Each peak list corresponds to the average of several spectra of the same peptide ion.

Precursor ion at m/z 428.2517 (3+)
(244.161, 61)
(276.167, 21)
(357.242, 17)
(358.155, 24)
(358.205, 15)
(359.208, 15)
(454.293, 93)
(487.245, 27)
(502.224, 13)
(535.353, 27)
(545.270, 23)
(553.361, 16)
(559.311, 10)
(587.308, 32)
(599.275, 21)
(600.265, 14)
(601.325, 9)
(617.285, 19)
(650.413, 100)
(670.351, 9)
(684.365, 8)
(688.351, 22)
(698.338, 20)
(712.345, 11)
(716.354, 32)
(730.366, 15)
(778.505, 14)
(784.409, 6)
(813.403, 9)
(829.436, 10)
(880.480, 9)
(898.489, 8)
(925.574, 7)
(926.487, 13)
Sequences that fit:
#1 IEDFKPVPLPK, probability 99%
Modifications: none
Calculated mass: 1281.7333 Da
Backbone bonds with an ion: 7 of 10
Residues whose order the peaks leave open: I1-D3, P10-K11
Peak labels:
- 244.161: y2
- 276.167: int FK
- 357.242: y3
- 358.155: b3
- 454.293: y4
- 553.361: y5
- 650.413: y6
- 712.345: b6-H2O
- 730.366: b6
- 778.505: y7
- 829.436: b7
- 898.489: a8
- 925.574: y8
- 926.487: b8

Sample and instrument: The sample was taken from Zea mays. The data were collected using CID fragmentation.